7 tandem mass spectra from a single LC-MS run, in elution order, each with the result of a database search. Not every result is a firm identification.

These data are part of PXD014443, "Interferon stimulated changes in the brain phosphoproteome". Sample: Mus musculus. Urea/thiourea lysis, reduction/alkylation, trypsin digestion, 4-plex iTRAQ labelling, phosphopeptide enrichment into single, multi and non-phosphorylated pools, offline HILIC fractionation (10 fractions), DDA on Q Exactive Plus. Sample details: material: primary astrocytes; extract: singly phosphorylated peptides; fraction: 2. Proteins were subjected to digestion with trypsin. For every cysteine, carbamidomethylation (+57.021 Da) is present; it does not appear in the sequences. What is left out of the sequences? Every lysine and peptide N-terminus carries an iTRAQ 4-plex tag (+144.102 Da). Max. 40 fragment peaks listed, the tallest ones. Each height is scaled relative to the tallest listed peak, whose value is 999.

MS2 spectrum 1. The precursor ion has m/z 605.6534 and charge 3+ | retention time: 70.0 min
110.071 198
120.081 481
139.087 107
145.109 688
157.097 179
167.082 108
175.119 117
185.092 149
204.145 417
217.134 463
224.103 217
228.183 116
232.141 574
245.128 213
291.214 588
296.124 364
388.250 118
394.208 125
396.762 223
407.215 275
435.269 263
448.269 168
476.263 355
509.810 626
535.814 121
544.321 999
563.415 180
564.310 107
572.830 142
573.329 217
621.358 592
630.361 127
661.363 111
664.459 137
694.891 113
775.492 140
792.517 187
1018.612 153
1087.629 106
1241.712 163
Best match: SPFPGS(+79.97)PEQTKK, 0.99
Modified residues: phosphorylation on S6
Organism: Mus musculus
Neutral mass: 1813.938 Da
Labelled peaks: {"544.321": "y7-H3PO4++", "145.109": "cleaved tag", "509.810": "y6++", "621.358": "y9-H3PO4++", "291.214": "y1", "232.141": "b1", "120.081": "immonium F", "217.134": "internal PF-CO", "204.145": "a1", "476.263": "b3", "396.762": "y4++", "245.128": "internal PF", "792.517": "y4", "563.415": "y2", "448.269": "a3", "1241.712": "y9-H3PO4", "1018.612": "y6", "572.830": "y8-H3PO4++", "775.492": "y4-NH3", "664.459": "y3", "388.250": "y4-NH3++", "694.891": "y10-H3PO4++", "1087.629": "y7-H3PO4"}

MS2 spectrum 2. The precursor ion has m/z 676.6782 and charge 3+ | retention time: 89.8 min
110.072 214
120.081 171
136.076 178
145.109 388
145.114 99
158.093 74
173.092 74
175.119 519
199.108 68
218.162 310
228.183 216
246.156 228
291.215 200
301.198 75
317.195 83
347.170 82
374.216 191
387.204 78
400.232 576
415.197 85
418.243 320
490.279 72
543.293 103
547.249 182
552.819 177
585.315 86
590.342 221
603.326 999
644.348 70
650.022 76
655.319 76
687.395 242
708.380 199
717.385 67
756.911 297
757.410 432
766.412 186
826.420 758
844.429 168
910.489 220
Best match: TATPPGYKPGS(+79.97)PPSFR, 0.90
Modified residues: phosphorylation on S11
Organism: Mus musculus
Neutral mass: 2027.013 Da
Labelled peaks: {"603.326": "y5", "826.420": "y8-H3PO4", "400.232": "b3-H2O", "175.119": "y1", "757.410": "y13-H3PO4++ 13C", "145.109": "cleaved tag", "418.243": "b3", "218.162": "a1", "756.911": "y13-H3PO4++", "687.395": "internal PPGYK", "246.156": "b1", "590.342": "internal PGYK", "708.380": "y12-H3PO4++", "136.076": "immonium Y", "552.819": "b8++", "120.081": "immonium F", "585.315": "y5-H2O", "415.197": "internal PPGY", "317.195": "b2", "158.093": "y1-NH3", "173.092": "internal AT", "199.108": "internal TP"}

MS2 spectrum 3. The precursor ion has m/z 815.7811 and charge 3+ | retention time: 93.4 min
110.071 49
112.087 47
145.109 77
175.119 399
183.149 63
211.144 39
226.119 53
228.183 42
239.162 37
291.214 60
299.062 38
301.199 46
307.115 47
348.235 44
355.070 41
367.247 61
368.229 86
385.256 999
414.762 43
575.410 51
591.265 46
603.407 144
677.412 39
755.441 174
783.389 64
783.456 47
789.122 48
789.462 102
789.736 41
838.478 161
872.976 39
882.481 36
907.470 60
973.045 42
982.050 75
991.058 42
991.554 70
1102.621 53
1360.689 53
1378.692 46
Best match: SVKPQLAQGRSS(+79.97)PQLDPLR, 0.80; alternatively SVKPQLAQGRS(+79.97)SPQLDPLR, 0.05
Localization is not certain.
Organism: Mus musculus
Neutral mass: 2444.321 Da
Labelled peaks (best match): {"385.256": "y3", "175.119": "y1", "755.441": "b12-H3PO4++", "838.478": "y7", "603.407": "b3", "368.229": "y3-NH3", "145.109": "cleaved tag", "982.050": "b16-H3PO4++", "183.149": "internal PL-CO", "367.247": "y3-H2O", "226.119": "internal PQ", "575.410": "a3", "112.087": "immonium R-NH3", "414.762": "b5++", "211.144": "internal PL", "677.412": "b10++", "872.976": "y16-H3PO4++"}

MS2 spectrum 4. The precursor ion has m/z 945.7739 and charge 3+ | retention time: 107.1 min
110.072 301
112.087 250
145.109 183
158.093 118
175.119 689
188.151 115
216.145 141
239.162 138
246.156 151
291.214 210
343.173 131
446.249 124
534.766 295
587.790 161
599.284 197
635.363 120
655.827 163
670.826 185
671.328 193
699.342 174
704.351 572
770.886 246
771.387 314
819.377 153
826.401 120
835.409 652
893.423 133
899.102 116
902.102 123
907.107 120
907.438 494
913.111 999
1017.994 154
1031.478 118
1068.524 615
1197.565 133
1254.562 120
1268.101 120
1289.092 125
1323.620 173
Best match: AFTGREFDELSPS(+79.97)AQRDACLNAR, 0.85
Modified residues: phosphorylation on S13
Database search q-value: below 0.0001
Organism: Mus musculus
Neutral mass: 2834.300 Da
Labelled peaks: {"913.111": "prec-H3PO4+++", "175.119": "y1", "835.409": "y15-H3PO4++", "1068.524": "b8", "704.351": "y6", "771.387": "y14-H3PO4++ 13C", "534.766": "b8++", "112.087": "immonium R-NH3", "770.886": "y14-H3PO4++", "599.284": "b9++", "671.328": "y12-H3PO4++ 13C", "670.826": "y12-H3PO4++", "145.109": "cleaved tag", "699.342": "b11++", "655.827": "b10++", "587.790": "y10++", "819.377": "y7", "246.156": "y2", "216.145": "b1", "1197.565": "b9", "343.173": "y3-NH3", "446.249": "b3-H2O", "158.093": "y1-NH3", "188.151": "a1"}

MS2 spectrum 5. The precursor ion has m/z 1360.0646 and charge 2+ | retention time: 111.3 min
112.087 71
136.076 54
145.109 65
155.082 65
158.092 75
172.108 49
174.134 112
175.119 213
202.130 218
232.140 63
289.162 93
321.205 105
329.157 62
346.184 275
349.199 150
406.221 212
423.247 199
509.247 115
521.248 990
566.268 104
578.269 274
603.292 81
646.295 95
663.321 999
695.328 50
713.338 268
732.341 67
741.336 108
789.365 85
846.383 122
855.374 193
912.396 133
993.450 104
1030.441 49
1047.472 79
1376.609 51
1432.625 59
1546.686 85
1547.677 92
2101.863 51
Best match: GFGDGYNGYGGGPGGGNFGGS(+79.97)PGYGGGR, 0.99
Modified residues: phosphorylation on S21
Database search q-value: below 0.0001
Organism: Mus musculus
Neutral mass: 2718.115 Da
Labelled peaks: {"663.321": "y7", "521.248": "b4", "346.184": "y4", "578.269": "b5", "713.338": "a6", "202.130": "b1", "175.119": "y1", "406.221": "b3", "855.374": "b7", "349.199": "b2", "912.396": "b8", "846.383": "y10-H3PO4", "509.247": "y5", "174.134": "a1", "741.336": "b6", "321.205": "a2", "566.268": "y6", "993.450": "y11-H3PO4", "646.295": "y7-NH3", "289.162": "y3", "1547.677": "y19-H3PO4 13C", "789.365": "y9-H3PO4", "1546.686": "y19-H3PO4", "158.092": "y1-NH3", "112.087": "immonium R-NH3", "732.341": "y8-H3PO4", "155.082": "internal GP", "145.109": "cleaved tag", "232.140": "y2", "329.157": "y4-NH3", "1432.625": "y17-H3PO4", "136.076": "immonium Y"}

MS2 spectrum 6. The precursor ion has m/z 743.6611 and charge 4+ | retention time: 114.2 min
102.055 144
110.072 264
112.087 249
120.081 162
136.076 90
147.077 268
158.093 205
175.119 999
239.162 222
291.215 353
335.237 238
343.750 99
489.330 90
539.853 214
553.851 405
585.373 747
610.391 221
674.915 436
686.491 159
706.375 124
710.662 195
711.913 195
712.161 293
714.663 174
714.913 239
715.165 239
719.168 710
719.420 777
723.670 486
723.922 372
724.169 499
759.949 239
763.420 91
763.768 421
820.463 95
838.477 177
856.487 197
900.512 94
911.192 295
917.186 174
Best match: KIRPPPELETS(+79.97)LTERPSSPSLLR, 0.50; alternatively KIRPPPELETSLTERPSS(+79.97)PSLLR, 0.20; alternatively KIRPPPELET(+79.97)SLTERPSSPSLLR, 0.10; alternatively KIRPPPELETSLT(+79.97)ERPSSPSLLR, 0.05
Localization is not certain.
Organism: Mus musculus
Neutral mass: 2970.615 Da
Labelled peaks (best match): {"175.119": "y1", "719.420": "prec-H3PO4++++ 13C", "585.373": "y5", "719.168": "prec-H3PO4++++", "674.915": "b9++", "553.851": "b7++", "112.087": "immonium R-NH3", "759.949": "b11-H3PO4++", "335.237": "b3-NH3++", "610.391": "b8++", "158.093": "y1-NH3", "856.487": "y8", "838.477": "y8-H2O", "686.491": "b3", "102.055": "immonium E", "343.750": "b3++", "763.420": "y14-H3PO4++", "489.330": "b6++"}

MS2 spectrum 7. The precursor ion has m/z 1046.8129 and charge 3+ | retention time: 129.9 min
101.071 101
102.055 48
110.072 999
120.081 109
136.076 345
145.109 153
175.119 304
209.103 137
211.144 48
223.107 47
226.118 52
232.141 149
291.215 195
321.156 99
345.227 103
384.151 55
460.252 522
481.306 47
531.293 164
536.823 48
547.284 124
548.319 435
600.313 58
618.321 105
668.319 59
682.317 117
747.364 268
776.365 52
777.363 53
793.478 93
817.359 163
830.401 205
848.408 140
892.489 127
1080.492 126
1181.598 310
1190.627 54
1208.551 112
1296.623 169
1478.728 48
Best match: SLDSAETYSQHAQS(+79.97)LDGTMGSSIPLYR, 0.90; alternatively SLDSAETYS(+79.97)QHAQSLDGTMGSSIPLYR, 0.05
Localization is not certain.
Modified residues: phosphorylation on S14
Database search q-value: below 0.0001
Organism: Mus musculus
Neutral mass: 3137.417 Da
Labelled peaks (best match): {"110.072": "immonium H", "460.252": "b3", "548.319": "y4", "136.076": "immonium Y", "1181.598": "y11", "175.119": "y1", "747.364": "b6", "830.401": "b7-H2O", "1296.623": "y12", "531.293": "y4-NH3", "145.109": "cleaved tag", "232.141": "b1", "848.408": "b7", "209.103": "internal HA", "892.489": "y8", "1080.492": "b9-H2O", "547.284": "b4", "682.317": "b11++", "1208.551": "b10-H2O", "618.321": "b5", "345.227": "b2", "101.071": "immonium Q", "321.156": "y2-NH3", "600.313": "b5-H2O", "211.144": "internal IP", "102.055": "immonium E", "1478.728": "y14-H3PO4"}